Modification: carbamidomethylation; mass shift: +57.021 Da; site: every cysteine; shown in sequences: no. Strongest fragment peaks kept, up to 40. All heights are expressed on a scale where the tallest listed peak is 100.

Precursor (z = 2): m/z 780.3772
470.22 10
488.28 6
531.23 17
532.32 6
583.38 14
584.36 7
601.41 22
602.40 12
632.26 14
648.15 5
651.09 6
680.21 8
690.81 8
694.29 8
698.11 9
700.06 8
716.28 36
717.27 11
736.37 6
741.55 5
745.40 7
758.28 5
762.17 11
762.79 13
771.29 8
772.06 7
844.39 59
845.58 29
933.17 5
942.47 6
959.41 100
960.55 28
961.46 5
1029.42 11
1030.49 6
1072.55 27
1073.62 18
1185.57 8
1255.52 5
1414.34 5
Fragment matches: 531.23 is y5; 632.26 is y6; 844.39 is y8; 959.41 is y9; 1072.55 is y10; 1185.57 is y11; 651.09 is y12++; 694.29 is y13++; 488.28 is b5; 601.41 is b6; 716.28 is b7; 1029.42 is b10; 1255.52 is b12; 942.47 is y9-NH3; 470.22 is b5-H2O; 583.38 is b6-H2O; 771.29 is parent-H2O++; 532.32 is y5 13C; 584.36 is b6-H2O 13C; 717.27 is b7 13C; 845.58 is y8 13C; 960.55 is y9 13C; 1030.49 is b10 13C; 1073.62 is y10 13C
Likeliest peptide: TASDLIDPDTPESAK [very high]
Elemental formula: C65H106N16O28
Calculated mass: 1558.7362 Da
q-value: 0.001
Protein: Glycoside hydrolase family 16 protein (M408DRAFT_75317, A0A0C2WEJ9)
Protein's organism: Serendipita vermifera
Observed mass: 1558.740 Da

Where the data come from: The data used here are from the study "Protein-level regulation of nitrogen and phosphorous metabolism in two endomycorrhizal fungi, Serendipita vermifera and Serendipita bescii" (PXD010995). Material from Serendipita vermifera MAFF 305830 was analysed. Fungal material lysed in SDS buffer, proteins TCA-precipitated, denatured, reduced and trypsin-digested; peptides analysed by two-dimensional LC-MS/MS on an LTQ Orbitrap. Sample conditions: method: 2D LC-MS/MS, LTQ Orbitrap. Enzyme: trypsin. The fragment scans are low resolution (about ±0.5 m/z).